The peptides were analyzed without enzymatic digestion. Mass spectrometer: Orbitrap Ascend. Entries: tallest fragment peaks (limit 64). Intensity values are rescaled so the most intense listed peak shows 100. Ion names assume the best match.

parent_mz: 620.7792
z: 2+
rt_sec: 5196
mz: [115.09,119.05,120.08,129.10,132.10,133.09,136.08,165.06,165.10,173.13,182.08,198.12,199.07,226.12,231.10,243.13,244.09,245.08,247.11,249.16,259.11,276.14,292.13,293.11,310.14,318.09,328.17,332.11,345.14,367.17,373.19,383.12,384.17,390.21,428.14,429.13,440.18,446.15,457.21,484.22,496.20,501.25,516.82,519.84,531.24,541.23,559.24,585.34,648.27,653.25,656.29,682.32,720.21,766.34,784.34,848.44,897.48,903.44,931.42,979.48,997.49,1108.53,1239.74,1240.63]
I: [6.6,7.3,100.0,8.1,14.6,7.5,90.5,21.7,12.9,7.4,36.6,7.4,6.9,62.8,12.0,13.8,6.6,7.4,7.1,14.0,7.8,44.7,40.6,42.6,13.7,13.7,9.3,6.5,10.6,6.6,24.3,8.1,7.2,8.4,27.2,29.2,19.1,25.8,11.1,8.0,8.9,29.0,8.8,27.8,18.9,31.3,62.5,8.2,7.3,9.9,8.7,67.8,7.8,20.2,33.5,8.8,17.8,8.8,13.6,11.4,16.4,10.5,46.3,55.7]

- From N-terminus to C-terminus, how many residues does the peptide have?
  Residue count: 10.

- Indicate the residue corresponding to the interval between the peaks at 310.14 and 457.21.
  The gap is 147.07, which matches phenylalanine (F), residue mass 147.07.

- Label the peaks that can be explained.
  120.08 = F immonium; 136.08 = Y immonium; 182.08 = y1; 198.12 = int. PQ-CO; 199.07 = b2-NH3; 226.12 = int. PQ; 276.14 = int. QF; 292.13 = y2-H2O; 293.11 = y2-NH3; 310.14 = y2; 318.09 = int. SDD; 373.19 = int. PQF; 428.14 = b4-H2O; 429.13 = b4-NH3; 440.18 = y3-NH3; 446.15 = b4; 457.21 = y3; 501.25 = int. PQFQ; 531.24 = a5; 541.23 = b5-H2O; 559.24 = b5; 656.29 = b6; 682.32 = y5; 766.34 = b7-H2O; 784.34 = b7; 931.42 = b8

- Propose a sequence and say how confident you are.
  QSDDLPQFQY, 99%

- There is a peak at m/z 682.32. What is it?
  The ion at m/z 682.32 is y5, corresponding to the last 5 residues (PQFQY), charge 1+.

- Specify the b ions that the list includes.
  b4, b5, b6, b7 and b8.

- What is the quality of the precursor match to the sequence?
  Expected m/z 620.7777; deviation +2.5 ppm.

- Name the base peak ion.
  The ion at m/z 120.08 is F immonium, corresponding to the immonium ion of phenylalanine.